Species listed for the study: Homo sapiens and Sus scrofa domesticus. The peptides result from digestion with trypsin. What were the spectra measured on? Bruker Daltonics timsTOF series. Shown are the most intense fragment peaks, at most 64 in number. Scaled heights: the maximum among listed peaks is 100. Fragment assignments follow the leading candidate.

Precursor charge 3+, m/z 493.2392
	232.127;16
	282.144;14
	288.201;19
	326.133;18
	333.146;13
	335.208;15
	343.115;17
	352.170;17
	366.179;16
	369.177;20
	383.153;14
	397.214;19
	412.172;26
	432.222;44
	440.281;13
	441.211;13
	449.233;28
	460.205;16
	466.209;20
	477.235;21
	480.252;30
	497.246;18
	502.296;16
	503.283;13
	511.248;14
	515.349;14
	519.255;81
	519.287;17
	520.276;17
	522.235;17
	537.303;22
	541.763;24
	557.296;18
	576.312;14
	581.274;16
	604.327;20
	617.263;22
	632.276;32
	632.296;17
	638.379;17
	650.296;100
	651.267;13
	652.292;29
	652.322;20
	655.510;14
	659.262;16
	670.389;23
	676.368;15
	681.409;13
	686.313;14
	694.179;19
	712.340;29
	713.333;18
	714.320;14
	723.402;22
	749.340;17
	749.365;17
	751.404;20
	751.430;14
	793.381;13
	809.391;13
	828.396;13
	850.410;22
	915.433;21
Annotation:
  326.13 b3-NH3
  366.18 y7-H2O 2+
  432.22 y4
  519.26 y5
  650.30 y6
  749.37 y7
  850.41 y8
Putative IDs:
1. NDLSPTTVMSEGAR, fairly high
Chemical formula: C59H100N18O24S; Error: +5.3 ppm; Explained intensity: 23%; Bonds covered: 5 of 13